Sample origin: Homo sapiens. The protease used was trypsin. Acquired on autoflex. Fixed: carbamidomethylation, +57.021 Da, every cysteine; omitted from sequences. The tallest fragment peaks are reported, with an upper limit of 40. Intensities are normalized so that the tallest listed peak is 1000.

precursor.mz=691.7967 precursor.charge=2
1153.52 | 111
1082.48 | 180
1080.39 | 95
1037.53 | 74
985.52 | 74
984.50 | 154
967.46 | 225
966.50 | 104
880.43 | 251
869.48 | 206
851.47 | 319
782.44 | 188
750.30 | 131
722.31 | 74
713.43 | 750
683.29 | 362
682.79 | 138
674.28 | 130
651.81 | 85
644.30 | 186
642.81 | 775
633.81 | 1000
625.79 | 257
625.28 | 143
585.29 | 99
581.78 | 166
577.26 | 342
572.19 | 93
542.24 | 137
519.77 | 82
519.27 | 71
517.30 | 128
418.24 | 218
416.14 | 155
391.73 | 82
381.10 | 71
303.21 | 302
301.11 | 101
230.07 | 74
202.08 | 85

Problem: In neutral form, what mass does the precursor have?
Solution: The m/z less the proton mass (1.00728), all multiplied by 2, is 1381.579 Da.

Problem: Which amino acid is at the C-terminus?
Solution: Arginine [R].

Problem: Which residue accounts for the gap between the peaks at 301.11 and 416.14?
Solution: Gap of 115.03 observed, consistent with residue mass 115.03 for aspartate (D).

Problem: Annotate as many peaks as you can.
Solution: 642.81 precursor-H3PO4²⁺, 713.43 y6, 683.29 precursor-NH3²⁺, 577.26 y10²⁺, 303.21 y2, 880.43 y7, 967.46 y8, 418.24 y3, 869.48 y8-H3PO4, 782.44 y7-H3PO4, 1082.48 y9, 416.14 b4, 984.50 y9-H3PO4, 625.28 y11-H2O²⁺, 682.79 precursor-H2O²⁺, 517.30 y4, 1153.52 y10, 301.11 b3, 585.29 y11-H3PO4²⁺, 1080.39 b10, 572.19 b6-H3PO4, 202.08 a2, 391.73 y7-H3PO4²⁺, 230.07 b2

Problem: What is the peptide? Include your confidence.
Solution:
#1 DNADSS(ph)PVVDKR, probability 99%